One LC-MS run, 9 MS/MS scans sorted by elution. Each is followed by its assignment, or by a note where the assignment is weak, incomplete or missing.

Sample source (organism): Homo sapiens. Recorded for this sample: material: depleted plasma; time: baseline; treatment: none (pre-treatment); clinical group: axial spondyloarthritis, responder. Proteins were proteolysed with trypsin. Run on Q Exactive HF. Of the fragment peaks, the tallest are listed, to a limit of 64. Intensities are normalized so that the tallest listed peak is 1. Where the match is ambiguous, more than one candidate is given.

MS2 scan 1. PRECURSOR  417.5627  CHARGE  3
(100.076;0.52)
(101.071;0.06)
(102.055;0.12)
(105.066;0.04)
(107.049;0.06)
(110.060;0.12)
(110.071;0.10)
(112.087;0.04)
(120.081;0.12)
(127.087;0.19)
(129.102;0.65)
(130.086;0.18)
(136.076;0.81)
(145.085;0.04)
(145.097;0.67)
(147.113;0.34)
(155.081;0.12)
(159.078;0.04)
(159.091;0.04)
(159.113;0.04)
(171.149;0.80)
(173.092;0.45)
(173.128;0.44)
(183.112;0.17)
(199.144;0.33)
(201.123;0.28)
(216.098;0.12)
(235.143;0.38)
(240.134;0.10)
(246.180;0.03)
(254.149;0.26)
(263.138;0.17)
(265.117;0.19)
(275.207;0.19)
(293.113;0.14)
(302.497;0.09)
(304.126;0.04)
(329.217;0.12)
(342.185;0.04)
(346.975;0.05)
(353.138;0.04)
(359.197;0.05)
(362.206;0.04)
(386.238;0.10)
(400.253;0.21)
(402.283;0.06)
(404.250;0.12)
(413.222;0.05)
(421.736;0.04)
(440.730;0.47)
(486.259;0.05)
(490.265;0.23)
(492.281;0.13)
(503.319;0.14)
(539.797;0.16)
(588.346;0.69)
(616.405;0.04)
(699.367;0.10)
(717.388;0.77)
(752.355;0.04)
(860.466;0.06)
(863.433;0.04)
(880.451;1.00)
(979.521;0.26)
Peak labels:
147.113 → y1 +K
246.180 → y2 +V
402.283 → y3 +R
588.346 → y5 +GE
717.388 → y6 +Q[Deamidated]
359.197 → y6++
880.451 → y7 +Y
440.730 → y7++
979.521 → y8 +V
490.265 → y8++
539.797 → y9++ +V
173.092 → b2 +AT
129.102 → y1-H2O
130.086 → y1-NH3
863.433 → y7-NH3
155.081 → b2-H2O
254.149 → b3-H2O
145.097 → a2
171.149 → int(VV-CO)
173.128 → int(TV-CO)
183.112 → int(TV-H2O)
199.144 → int(VV)
201.123 → int(TV)
235.143 → int(VY-CO)
263.138 → int(VY)
265.117 → int(YQ[Deamidated]-CO)
293.113 → int(YQ[Deamidated])
362.206 → int(VVY)
102.055 → immonium E
112.087 → immonium R-NH3
136.076 → immonium Y
Match: ATVVYQ[Deamidated]GERVK (very high)
Organism: Homo sapiens

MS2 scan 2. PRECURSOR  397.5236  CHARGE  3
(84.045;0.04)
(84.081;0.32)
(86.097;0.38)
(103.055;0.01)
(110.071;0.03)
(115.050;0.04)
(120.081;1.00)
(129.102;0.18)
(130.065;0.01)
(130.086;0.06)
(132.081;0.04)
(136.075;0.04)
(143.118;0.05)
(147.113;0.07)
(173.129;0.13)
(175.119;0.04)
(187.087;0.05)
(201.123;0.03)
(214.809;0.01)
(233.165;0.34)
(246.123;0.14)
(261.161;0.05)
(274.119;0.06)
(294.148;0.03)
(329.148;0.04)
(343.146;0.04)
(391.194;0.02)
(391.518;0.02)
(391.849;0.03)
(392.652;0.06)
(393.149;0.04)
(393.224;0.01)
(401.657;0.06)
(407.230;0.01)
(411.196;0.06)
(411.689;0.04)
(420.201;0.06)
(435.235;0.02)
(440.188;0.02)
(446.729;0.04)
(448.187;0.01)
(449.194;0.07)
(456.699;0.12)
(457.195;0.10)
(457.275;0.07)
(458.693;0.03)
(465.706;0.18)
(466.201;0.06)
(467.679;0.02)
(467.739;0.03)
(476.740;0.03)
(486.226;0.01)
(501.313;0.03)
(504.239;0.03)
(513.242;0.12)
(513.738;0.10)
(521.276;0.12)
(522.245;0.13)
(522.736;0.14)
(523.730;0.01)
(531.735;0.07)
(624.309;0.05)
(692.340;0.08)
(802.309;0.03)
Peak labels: no assignments
Match: unassigned

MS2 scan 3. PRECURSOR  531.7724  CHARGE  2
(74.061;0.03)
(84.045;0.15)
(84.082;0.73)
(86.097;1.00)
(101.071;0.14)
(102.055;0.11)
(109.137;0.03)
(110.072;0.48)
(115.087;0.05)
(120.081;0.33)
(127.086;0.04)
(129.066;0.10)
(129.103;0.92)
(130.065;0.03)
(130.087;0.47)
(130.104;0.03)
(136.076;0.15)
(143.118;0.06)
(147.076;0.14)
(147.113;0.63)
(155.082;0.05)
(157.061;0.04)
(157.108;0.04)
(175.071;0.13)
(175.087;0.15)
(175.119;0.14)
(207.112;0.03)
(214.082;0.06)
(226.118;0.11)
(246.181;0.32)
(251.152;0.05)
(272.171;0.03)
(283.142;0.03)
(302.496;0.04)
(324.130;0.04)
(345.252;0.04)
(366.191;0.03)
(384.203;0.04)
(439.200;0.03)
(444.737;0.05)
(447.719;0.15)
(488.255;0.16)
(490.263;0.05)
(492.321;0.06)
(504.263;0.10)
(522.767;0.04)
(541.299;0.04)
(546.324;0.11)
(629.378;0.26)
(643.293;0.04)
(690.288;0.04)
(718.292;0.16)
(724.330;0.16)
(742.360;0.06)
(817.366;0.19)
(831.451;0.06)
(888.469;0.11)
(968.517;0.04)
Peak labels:
147.113 → y1 +K
246.181 → y2 +V
345.252 → y3 +V
492.321 → y4 +F
629.378 → y5 +H
831.451 → y6 +W[Oxidation]
888.469 → y7 +G
444.737 → y7++
488.255 → y8++ +S
175.071 → b2 +SS
718.292 → b6
817.366 → b7 +V
129.103 → y1-H2O
130.087 → y1-NH3
157.061 → b2-H2O
214.082 → b3-H2O
147.076 → a2
522.767 → precursor-H2O++
384.203 → int(HFV)
84.082 → immonium K-NH3
110.072 → immonium H
120.081 → immonium F
130.104 → y1-H2O 13C
Match: SSGW[Oxidation]HFVVK (moderate)

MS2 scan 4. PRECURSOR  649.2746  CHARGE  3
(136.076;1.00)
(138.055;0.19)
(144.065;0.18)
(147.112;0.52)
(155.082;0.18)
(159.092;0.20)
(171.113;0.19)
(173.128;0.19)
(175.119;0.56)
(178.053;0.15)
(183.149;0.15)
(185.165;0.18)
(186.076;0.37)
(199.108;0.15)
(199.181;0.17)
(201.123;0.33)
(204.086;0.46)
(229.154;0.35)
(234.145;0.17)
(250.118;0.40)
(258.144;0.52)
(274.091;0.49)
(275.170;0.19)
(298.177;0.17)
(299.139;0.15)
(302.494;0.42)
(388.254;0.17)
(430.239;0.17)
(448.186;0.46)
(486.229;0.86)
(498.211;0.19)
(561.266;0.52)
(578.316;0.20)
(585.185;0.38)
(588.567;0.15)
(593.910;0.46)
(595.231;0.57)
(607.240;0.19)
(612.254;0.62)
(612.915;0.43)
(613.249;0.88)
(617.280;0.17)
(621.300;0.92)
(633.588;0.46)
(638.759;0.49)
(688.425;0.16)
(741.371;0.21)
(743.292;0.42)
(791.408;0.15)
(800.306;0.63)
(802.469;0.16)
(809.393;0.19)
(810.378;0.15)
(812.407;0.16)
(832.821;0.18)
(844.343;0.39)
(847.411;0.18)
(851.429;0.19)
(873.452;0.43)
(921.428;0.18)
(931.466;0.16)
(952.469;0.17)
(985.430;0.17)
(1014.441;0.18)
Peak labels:
175.119 → y1 +R
498.211 → y3 +YC[Carbamidomethyl]
612.254 → y4 +N
743.292 → y5 +M
844.343 → y6 +T
1014.441 → y8 +GL
199.108 → b2 +TP
595.231 → y4-NH3
613.249 → y10-H2O++
800.306 → b7-NH3
171.113 → a2
136.076 → immonium Y
Match: TPEN[Deamidated]YPNDGLTMNYC[Carbamidomethyl]R (low); or TPENYPN[Deamidated]DGLTMNYC[Carbamidomethyl]R (very low)
Organism: Homo sapiens

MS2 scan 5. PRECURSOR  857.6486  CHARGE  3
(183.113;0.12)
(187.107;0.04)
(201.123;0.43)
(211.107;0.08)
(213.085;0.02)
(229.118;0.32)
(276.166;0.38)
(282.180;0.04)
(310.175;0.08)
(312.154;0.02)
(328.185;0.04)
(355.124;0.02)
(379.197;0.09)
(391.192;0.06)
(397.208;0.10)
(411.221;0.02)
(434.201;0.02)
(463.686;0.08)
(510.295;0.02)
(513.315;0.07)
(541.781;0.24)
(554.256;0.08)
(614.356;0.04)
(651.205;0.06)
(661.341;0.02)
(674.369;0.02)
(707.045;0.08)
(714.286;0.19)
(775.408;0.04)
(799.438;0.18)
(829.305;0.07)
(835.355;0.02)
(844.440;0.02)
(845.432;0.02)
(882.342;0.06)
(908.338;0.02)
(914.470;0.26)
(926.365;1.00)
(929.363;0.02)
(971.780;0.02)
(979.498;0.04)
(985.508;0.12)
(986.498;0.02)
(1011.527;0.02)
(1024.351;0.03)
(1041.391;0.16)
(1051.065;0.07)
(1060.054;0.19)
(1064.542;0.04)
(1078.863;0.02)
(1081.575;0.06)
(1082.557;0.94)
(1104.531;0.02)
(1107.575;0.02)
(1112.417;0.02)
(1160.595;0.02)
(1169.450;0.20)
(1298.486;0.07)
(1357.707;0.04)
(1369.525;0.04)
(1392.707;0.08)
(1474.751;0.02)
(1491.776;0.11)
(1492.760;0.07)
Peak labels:
276.166 → y2 +TR
391.192 → y3 +D
554.256 → y4 +Y
714.286 → y5 +C[Carbamidomethyl]
829.305 → y6 +D
926.365 → y7 +P
463.686 → y7++
1041.391 → y8 +D
1112.417 → y9 +A
1169.450 → y10 +G
1298.486 → y11 +E
1369.525 → y12 +A
1078.863 → y18++
229.118 → b2 +EV
328.185 → b3 +V
882.342 → b8
211.107 → b2-H2O
310.175 → b3-H2O
397.208 → b4-H2O
510.295 → b5-H2O
1024.351 → b9-H2O
201.123 → a2
187.107 → int(VS)
213.085 → int(DP)
651.205 → int(PDC[Carbamidomethyl]YD)
Match: EVVSLTEAC[Carbamidomethyl]C[Carbamidomethyl]AEGADPDC[Carbamidomethyl]YDTR, carrying an iron(III) ion in place of three protons (+52.911 Da) at an undetermined site (high)
Organism: Homo sapiens

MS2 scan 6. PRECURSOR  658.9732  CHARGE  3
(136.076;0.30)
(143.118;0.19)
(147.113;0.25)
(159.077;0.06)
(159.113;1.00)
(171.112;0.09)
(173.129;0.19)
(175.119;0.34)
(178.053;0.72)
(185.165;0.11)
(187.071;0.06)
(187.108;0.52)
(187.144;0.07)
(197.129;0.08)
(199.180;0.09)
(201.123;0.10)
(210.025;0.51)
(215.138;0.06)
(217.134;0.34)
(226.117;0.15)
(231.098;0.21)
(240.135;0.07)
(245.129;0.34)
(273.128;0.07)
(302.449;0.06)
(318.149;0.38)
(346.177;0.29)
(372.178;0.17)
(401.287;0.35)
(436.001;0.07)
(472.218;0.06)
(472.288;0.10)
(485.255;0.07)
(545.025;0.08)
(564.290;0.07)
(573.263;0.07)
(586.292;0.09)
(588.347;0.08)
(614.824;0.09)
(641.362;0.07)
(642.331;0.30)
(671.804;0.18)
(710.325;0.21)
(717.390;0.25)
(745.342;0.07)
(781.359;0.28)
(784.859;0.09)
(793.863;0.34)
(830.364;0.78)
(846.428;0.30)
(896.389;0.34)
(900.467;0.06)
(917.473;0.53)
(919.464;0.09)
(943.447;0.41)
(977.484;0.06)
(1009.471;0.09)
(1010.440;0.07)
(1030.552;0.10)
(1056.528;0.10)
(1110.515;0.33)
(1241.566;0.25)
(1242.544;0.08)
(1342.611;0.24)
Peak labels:
147.113 → y1 +K
472.218 → y5
573.263 → y6 +T
710.325 → y7 +H
781.359 → y8 +A
896.389 → y9 +D
1009.471 → y10 +I
1110.515 → y11 +T
1241.566 → y12 +M
1342.611 → y13 +T
671.804 → y13++
745.342 → y14++ +F
793.863 → y15++ +P
187.108 → b2 +SV
318.149 → b3 +M
784.859 → y15-H2O++
159.113 → a2
346.177 → int(PFT)
Match: SVMAPFTMTIDAHTN[Ammonia-loss]GNGK (very low); or SVMAPFTMTIDAHTNGN[Ammonia-loss]GK (very low)

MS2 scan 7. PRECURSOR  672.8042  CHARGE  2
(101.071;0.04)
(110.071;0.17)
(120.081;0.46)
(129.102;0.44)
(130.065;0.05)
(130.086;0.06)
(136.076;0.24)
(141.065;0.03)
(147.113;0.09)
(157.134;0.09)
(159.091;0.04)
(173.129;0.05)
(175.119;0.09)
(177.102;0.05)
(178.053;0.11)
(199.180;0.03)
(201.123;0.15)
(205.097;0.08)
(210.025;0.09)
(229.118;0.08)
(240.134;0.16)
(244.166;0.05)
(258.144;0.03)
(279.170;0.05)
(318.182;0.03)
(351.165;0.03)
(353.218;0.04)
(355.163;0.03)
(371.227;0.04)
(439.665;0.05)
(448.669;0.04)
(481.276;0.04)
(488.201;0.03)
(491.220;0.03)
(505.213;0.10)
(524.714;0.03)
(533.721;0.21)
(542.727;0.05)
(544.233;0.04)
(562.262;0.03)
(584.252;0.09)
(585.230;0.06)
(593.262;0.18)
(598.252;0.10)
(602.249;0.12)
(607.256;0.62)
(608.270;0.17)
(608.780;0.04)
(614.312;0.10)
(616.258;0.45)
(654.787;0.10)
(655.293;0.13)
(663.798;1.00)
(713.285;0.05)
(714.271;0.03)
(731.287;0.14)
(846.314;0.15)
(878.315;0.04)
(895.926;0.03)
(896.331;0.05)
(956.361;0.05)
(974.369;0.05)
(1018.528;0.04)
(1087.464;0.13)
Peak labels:
279.170 → y2 +FL
602.249 → y5 +D[Cation:Ca]LG
731.287 → y6 +E
846.314 → y7 +D
974.369 → y8 +Q
1087.464 → y9 +L
258.144 → b2 +EK
371.227 → b3 +L
614.312 → b5 +QD
896.331 → b7 +ED[Cation:Ca]
448.669 → b7++
505.213 → b8++ +L
533.721 → b9++ +G
607.256 → b10++ +F
318.182 → y3-H2O
713.285 → y6-H2O
956.361 → y8-H2O
240.134 → b2-H2O
353.218 → b3-H2O
481.276 → b4-H2O
878.315 → b7-H2O
439.665 → b7-H2O++
524.714 → b9-H2O++
598.252 → b10-H2O++
663.798 → precursor-H2O++
177.102 → int(GF-CO)
205.097 → int(GF)
101.071 → immonium Q
120.081 → immonium F
Match: EKLQDEDLGFL with a calcium ion in place of two protons (+37.947 Da); the site is not settled (high)
Organism: Homo sapiens

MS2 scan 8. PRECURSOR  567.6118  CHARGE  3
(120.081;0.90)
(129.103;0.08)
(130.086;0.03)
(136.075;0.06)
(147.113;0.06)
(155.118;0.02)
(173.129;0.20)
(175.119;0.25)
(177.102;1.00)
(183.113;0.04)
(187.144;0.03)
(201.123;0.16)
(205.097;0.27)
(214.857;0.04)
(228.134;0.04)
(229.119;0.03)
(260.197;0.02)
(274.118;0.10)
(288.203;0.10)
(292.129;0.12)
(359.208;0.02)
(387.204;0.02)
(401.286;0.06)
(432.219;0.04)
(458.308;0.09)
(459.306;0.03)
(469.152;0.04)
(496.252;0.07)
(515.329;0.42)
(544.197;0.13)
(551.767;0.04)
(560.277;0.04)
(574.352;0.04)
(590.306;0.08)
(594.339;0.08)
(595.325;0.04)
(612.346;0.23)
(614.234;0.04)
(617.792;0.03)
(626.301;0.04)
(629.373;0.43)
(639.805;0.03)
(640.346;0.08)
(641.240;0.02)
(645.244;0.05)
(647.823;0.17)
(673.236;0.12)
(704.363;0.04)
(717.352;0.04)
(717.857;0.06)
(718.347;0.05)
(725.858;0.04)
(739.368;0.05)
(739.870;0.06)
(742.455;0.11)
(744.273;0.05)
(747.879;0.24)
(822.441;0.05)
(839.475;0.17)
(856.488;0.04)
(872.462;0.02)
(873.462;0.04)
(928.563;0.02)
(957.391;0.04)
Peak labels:
175.119 → y1 +R
288.203 → y2 +L
401.286 → y3 +L
458.308 → y4 +G
515.329 → y5 +G
629.373 → y6 +N
742.455 → y7 +L
205.097 → b2 +GF
292.129 → b3 +S
544.197 → b5 +LD[Cation:Al]
673.236 → b6 +E
744.273 → b7 +A
612.346 → y6-NH3
839.475 → y8-NH3
639.805 → y12-H2O++
274.118 → b3-H2O
387.204 → b4-H2O
177.102 → a2
645.244 → a6
173.129 → int(SL-CO)
183.113 → int(SL-H2O)
201.123 → int(SL)
228.134 → int(NL)
469.152 → int(SLD[Cation:Al]E)
120.081 → immonium F
Match: GFSLDEATNLNGGLLR with an aluminium ion in place of three protons (+23.958 Da) (unlocalised) (high)
Organism: Homo sapiens

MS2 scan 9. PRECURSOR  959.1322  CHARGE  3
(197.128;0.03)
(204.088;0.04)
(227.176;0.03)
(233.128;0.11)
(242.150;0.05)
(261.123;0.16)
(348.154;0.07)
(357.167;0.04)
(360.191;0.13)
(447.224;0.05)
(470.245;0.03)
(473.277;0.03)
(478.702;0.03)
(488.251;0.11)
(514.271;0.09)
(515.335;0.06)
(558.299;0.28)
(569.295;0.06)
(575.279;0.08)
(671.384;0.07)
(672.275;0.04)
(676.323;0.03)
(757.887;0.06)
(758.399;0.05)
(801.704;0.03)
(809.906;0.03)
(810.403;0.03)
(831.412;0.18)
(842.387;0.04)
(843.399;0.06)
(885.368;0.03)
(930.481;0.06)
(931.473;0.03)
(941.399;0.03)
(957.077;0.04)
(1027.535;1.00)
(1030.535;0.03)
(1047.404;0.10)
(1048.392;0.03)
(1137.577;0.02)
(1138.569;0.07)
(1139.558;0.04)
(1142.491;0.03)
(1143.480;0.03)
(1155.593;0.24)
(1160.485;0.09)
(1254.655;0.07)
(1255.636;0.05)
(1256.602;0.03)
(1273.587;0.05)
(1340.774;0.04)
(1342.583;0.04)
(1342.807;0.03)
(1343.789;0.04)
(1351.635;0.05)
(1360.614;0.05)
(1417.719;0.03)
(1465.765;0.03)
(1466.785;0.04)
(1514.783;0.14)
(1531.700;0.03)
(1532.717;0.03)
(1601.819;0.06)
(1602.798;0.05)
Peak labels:
558.299 → y6
671.384 → y7 +L
831.412 → y8 +C[Carbamidomethyl]
930.481 → y9 +V
1027.535 → y10 +P
514.271 → y10++
1155.593 → y11 +Q
1254.655 → y12 +V
1417.719 → y13 +Y
1514.783 → y14 +P
757.887 → y14++
1601.819 → y15 +S
242.150 → b2 +LQ
672.275 → b6
1047.404 → b10
1160.485 → b11 +L
1273.587 → b12 +L
1360.614 → b13 +S
1137.577 → y11-H2O
1138.569 → y11-NH3
569.295 → y11-H2O++
1142.491 → b11-H2O
1342.583 → b13-H2O
197.128 → int(PV)
227.176 → int(LL)
233.128 → int(PY-CO)
261.123 → int(PY)
348.154 → int(SPY)
360.191 → int(PYV)
447.224 → int(SPYV)
470.245 → int(PVC[Carbamidomethyl]L)
488.251 → int(PYVQ)
Match: LQEDADGSC[Carbamidomethyl]ALLSPYVQPVC[Carbamidomethyl]LPSGAAR with an M+1 precursor (high)